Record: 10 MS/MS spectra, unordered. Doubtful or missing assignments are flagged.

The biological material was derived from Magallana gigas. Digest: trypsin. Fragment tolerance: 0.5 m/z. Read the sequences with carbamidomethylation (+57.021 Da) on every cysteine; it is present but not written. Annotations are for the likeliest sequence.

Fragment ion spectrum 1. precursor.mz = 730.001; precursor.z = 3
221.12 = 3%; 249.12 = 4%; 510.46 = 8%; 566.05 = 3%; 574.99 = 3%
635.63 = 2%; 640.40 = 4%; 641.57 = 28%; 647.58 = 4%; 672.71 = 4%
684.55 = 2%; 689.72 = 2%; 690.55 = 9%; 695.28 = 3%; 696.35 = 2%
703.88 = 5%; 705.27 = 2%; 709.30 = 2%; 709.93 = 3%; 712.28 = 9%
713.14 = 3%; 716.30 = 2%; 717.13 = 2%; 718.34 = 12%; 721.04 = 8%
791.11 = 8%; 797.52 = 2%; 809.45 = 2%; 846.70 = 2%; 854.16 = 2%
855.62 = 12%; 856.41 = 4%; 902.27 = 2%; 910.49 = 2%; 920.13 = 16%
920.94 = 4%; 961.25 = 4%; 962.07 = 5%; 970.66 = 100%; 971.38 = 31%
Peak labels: none
Sequence: not identified
Precursor neutral mass: 2186.981 Da

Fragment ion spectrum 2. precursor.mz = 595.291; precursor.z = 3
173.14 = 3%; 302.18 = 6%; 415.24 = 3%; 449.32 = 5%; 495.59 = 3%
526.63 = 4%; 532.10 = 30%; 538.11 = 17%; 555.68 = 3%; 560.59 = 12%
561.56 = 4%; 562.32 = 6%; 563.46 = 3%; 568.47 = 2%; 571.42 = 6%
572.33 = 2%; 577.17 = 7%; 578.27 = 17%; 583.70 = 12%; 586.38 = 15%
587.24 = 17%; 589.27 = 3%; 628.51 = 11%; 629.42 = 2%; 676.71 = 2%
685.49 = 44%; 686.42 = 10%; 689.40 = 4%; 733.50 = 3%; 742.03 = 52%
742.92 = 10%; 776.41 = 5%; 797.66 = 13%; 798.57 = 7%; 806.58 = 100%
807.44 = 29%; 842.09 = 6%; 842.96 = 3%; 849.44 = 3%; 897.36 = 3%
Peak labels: none
Sequence: unassigned
Precursor neutral mass: 1782.851 Da

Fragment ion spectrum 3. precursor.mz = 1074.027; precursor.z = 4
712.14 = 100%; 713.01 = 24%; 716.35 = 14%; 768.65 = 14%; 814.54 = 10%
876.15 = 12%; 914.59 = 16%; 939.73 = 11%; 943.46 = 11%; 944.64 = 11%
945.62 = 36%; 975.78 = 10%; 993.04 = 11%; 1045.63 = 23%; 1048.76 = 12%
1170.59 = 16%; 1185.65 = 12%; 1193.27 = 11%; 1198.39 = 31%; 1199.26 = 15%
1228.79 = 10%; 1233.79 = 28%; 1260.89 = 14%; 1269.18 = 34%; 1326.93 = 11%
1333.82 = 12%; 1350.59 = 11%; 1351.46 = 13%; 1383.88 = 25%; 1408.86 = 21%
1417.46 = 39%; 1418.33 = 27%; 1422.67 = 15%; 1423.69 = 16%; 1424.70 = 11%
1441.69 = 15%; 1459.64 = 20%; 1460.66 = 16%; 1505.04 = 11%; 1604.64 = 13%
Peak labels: none
Sequence: no confident match
Precursor neutral mass: 4292.079 Da

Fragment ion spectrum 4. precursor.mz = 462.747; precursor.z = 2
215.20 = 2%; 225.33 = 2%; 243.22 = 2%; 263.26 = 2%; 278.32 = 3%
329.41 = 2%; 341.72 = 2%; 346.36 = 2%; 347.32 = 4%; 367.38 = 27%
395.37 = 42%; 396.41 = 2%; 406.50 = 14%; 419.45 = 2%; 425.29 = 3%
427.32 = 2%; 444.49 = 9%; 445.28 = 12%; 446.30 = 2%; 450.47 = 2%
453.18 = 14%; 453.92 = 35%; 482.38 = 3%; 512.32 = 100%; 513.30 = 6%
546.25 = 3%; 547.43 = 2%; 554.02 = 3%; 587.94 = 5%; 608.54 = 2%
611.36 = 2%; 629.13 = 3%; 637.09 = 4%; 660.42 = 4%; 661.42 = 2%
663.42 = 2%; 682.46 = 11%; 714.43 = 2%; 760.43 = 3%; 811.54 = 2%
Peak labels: 278.32 is y(2), 425.29 is y(3), 512.32 is y(4), 682.46 is y(6), 225.33 is b(2)-H2O, 395.37 is b(4)-H2O, 482.38 is b(5)-H2O, 760.43 is b(7)-H2O, 215.20 is a(2), 453.92 is precursor-H2O++, 396.41 is b(4)-H2O M+1, 513.30 is y(4) M+1
Sequence: ELGISFMK
Reliability: favoured, 65%
Precursor neutral mass: 923.479 Da

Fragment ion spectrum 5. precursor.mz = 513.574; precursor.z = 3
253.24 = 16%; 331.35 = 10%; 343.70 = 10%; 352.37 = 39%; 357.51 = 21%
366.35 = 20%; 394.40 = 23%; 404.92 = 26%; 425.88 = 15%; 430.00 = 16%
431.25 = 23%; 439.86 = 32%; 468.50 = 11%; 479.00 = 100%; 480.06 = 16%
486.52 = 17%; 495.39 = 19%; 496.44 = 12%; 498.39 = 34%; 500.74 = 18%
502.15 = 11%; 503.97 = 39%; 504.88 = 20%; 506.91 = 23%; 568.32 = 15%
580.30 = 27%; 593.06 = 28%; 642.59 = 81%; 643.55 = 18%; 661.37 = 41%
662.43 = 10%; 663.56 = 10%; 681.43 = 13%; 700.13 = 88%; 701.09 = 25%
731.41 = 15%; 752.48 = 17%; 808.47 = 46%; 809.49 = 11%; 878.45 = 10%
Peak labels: 498.39 is y(4), 661.37 is y(5), 331.35 is y(5)++, 808.47 is y(6), 404.92 is y(6)++, 486.52 is y(7)++, 568.32 is b(6), 731.41 is b(7), 366.35 is b(7)++, 878.45 is b(8), 439.86 is b(8)++, 662.43 is y(5) M+1, 809.49 is y(6) M+1
Sequence: SAHSNAYFYGFFK
Reliability: favoured, 65%
Precursor neutral mass: 1537.700 Da

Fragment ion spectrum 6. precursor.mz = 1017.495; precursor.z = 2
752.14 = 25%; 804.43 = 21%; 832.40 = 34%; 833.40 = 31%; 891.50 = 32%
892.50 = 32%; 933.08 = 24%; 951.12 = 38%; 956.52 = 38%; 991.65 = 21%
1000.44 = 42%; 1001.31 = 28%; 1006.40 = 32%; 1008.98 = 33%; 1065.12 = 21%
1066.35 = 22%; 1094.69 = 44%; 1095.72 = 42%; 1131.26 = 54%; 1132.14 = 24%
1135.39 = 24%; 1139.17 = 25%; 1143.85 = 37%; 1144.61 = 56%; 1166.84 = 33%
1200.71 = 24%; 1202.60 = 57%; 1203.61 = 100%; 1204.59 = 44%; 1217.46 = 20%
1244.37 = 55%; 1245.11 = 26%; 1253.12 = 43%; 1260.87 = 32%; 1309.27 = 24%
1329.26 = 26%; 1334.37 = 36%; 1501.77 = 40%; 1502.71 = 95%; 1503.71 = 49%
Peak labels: 804.43 is y(7), 891.50 is y(8), 1202.60 is y(11), 1501.77 is y(14), 832.40 is b(8)
Sequence: GITFNPSDPDVSGPDLFQK
Reliability: uncertain, 60%
Precursor neutral mass: 2032.975 Da

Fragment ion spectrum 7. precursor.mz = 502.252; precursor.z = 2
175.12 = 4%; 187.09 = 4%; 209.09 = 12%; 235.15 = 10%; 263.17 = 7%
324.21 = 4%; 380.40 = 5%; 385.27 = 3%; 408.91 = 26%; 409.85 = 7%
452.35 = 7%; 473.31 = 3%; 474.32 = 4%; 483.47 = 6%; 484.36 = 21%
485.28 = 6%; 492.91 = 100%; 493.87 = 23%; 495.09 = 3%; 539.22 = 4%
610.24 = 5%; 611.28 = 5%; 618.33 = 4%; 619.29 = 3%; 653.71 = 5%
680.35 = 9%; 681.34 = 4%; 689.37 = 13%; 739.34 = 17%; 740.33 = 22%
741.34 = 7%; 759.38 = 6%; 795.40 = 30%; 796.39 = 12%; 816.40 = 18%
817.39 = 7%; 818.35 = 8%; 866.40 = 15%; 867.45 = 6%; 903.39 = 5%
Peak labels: 175.12 is y(1), 680.35 is y(6), 795.40 is y(7), 866.40 is y(8), 209.09 is b(2), 324.21 is b(3), 740.33 is b(7)-H2O, 492.91 is precursor-H2O++, 681.34 is y(6) M+1, 796.39 is y(7) M+1, 867.45 is y(8) M+1
Sequence: HADSVFTAR
Reliability: favoured, 80%
Precursor neutral mass: 1002.489 Da

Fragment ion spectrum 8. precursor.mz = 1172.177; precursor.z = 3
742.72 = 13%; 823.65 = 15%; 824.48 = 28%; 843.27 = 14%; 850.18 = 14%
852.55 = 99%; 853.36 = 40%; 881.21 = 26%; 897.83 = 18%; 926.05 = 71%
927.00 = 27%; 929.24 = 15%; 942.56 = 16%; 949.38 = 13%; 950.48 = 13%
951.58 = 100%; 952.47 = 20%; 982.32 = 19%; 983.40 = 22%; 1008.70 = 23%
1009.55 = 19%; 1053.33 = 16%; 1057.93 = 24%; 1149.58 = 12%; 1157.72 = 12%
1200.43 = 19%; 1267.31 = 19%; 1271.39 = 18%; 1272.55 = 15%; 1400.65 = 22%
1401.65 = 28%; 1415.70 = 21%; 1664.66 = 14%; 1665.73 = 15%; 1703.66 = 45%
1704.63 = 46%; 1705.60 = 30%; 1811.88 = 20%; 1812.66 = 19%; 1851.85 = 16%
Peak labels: none
Sequence: no reliable match
Precursor neutral mass: 3513.509 Da

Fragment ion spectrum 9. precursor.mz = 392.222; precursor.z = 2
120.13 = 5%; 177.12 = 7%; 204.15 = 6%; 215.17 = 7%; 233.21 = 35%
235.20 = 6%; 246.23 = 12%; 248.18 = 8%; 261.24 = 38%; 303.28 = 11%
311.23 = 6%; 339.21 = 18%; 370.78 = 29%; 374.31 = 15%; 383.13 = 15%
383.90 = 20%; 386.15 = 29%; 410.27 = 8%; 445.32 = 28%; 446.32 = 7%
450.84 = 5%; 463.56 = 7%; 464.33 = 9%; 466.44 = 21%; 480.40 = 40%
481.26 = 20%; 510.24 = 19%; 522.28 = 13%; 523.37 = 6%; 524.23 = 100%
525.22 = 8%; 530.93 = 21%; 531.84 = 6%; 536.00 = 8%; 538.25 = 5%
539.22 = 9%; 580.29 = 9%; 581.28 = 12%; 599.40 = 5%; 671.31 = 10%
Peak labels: none
Sequence: none found
Precursor neutral mass: 782.429 Da

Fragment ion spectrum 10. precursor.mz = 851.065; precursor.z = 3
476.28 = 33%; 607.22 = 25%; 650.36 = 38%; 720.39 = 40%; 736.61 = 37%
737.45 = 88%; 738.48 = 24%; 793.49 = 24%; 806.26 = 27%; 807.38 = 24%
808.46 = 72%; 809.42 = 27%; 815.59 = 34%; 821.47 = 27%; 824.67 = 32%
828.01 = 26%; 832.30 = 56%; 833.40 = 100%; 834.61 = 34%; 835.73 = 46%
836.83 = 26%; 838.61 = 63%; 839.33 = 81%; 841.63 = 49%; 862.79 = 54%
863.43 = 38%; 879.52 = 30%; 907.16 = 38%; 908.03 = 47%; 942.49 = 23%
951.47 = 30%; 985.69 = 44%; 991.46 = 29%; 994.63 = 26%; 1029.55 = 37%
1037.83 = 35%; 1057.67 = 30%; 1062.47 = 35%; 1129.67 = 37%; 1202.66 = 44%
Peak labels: none
Sequence: unidentified
Precursor neutral mass: 2550.173 Da